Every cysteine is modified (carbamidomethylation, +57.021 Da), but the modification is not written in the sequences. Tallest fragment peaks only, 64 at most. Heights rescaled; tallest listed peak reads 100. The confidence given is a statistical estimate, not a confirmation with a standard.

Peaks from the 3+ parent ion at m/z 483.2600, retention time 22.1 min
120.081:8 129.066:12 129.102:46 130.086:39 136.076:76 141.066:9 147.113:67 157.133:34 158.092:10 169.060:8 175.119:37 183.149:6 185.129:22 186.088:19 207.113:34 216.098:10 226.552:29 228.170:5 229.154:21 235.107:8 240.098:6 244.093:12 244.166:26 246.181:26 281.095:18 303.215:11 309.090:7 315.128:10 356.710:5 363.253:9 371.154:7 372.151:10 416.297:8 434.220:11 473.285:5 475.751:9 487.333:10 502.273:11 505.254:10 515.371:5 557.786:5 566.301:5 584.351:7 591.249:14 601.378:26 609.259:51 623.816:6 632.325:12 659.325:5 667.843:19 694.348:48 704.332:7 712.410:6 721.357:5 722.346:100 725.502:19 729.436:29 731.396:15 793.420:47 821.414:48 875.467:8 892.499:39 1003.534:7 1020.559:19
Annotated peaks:
  147.113 y1
  303.215 y2
  416.297 y3
  487.333 y4
  601.378 y5
  729.436 y6
  892.499 y7
  1020.559 y8
  632.325 y10++
  667.843 y11++
  185.129 b2
  129.102 y1-H2O
  130.086 y1-NH3
  584.351 y5-NH3
  712.410 y6-NH3
  356.710 y6-NH3++
  875.467 y7-NH3
  1003.534 y8-NH3
  502.273 y8-NH3++
  566.301 y9-H2O++
  623.816 y10-NH3++
  659.325 y11-NH3++
  157.133 a2
  315.128 int ANE
  372.151 int NEQ
  136.076 immonium Y
Match: IANEQYQNAIRK
Confidence: very strong
Elemental formula: C62H102N20O20
Theoretical neutral mass: 1446.7579 Da
Explained intensity: 43%
Backbone bonds with an ion: 10 of 11
Observed mass: 1446.758 Da
Order taken from the database: N3-E4

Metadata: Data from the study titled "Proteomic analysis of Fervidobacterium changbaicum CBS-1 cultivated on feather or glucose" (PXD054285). Sample: Fervidobacterium changbaicum. Sample conditions: strain: CBS-1; genome: CP026721. For digestion, trypsin was used. Spectrometer: Orbitrap Exploris 480.